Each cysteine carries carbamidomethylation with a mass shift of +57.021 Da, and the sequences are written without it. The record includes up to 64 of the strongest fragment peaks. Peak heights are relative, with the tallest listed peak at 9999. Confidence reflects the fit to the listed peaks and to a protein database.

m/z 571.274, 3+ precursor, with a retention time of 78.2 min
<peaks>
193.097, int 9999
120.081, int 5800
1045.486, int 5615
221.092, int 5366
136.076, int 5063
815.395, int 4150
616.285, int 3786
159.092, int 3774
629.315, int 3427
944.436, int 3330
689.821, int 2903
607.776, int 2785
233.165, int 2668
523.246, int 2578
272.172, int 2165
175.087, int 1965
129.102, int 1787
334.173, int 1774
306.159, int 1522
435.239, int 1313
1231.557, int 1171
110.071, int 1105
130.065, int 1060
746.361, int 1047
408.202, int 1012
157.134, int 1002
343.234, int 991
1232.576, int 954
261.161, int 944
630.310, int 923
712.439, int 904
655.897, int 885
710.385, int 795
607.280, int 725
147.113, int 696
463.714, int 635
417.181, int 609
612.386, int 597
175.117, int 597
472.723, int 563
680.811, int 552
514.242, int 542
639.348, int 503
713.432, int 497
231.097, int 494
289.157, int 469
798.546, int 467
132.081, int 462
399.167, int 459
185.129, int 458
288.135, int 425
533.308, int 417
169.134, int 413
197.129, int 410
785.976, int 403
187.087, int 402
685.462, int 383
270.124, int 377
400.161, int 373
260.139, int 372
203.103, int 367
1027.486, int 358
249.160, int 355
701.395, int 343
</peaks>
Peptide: GYLFWTEWGHYPR (prob. 99%)
Modifications: none; Formula: C85H106N20O19; Bonds covered: 10 of 12; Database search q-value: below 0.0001; From protein: Prolow-density lipoprotein receptor-related protein 1 (Lrp1, Q91ZX7); Species: Mus musculus; Stretches of unproven order: G1-Y2, G9-H10
Assigned peaks: 175.12 -> y1, 272.17 -> y2, 435.24 -> y3, 629.32 -> y5, 815.40 -> y6, 408.20 -> y6++, 944.44 -> y7, 472.72 -> y7++, 1045.49 -> y8, 523.25 -> y8++, 1231.56 -> y9, 616.29 -> y9++, 689.82 -> y10++, 746.36 -> y11++, 221.09 -> b2, 334.17 -> b3, 463.71 -> y7-H2O++, 514.24 -> y8-H2O++, 607.28 -> y9-H2O++, 607.78 -> y9-NH3++, 680.81 -> y10-H2O++, 193.10 -> a2, 203.10 -> int. TE-CO, 231.10 -> int. TE, 233.17 -> int. LF-CO, 260.14 -> int. WT-CO, 261.16 -> int. LF, 270.12 -> int. WT-H2O, 288.14 -> int. WT, 110.07 -> immonium H, 120.08 -> immonium F, 136.08 -> immonium Y, 159.09 -> immonium W

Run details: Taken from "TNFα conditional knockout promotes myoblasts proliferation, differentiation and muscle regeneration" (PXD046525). Source organism: Mus musculus. Sample details: material: primary myoblasts; genotype: floxed control (Tnf flox); time: 2 days differentiation; extract: cytoplasmic protein fraction. enzyme=trypsin. Acquired on Orbitrap Exploris 480 with HCD.